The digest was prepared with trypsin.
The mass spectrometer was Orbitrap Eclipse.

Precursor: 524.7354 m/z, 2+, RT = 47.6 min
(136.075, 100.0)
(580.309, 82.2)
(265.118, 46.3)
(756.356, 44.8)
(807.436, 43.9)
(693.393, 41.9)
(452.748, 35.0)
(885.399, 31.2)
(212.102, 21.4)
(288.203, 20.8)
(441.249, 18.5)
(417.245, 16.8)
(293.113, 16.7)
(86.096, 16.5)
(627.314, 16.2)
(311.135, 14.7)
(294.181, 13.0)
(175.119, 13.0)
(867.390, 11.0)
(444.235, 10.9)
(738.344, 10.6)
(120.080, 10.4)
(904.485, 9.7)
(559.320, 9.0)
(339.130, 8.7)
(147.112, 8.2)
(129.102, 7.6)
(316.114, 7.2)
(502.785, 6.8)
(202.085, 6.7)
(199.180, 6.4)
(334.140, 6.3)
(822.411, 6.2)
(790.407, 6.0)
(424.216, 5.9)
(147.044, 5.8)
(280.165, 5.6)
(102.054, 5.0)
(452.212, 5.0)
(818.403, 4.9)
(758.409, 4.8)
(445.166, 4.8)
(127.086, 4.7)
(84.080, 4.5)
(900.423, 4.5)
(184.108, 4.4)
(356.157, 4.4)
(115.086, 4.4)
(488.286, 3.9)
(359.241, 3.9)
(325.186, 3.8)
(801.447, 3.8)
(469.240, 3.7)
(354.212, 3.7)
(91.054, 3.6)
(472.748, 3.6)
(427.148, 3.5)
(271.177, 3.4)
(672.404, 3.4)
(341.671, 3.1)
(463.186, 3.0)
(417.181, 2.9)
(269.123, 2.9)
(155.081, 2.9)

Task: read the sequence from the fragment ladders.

Given a precursor m/z of 524.7354 and a charge of 2+, the neutral mass equals 1047.456 Da.

The y series goes from the C-terminus, and its starting value is water plus a proton (19.018):
y1 147.112: +128.094 = K
y2 294.181: +147.069 = F
y3 441.249: +147.068 = F
y? 627.314: +186.065 = a gap that may be W, or A + D, or E + G (this step gives no order)
y? 756.356: +129.042 = E
y? 885.399: +129.043 = E
From the final y ion to the whole peptide (MH+): 163.06 = Y

What the steps support is YEE[186.065]FFK; they leave the rest open.

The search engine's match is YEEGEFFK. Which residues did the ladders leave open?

The gap of 186.065 is GE, calculated 186.064.
Peptide mass: 1047.455 Da (calculated).

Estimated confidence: 99%
Annotated peaks: Y immonium at 136.075; a2 at 265.118; y6 at 756.356; y7 at 885.399; y3 at 441.249; b2 at 293.113; y5 at 627.314; y2 at 294.181; y7-H2O at 867.390; y6-H2O at 738.344; F immonium at 120.080; y1 at 147.112; y1-H2O at 129.102; internal-EEG at 316.114; internal-GEF at 334.140; E immonium at 102.054; K-NH3 immonium at 84.080; internal-EGEF at 463.186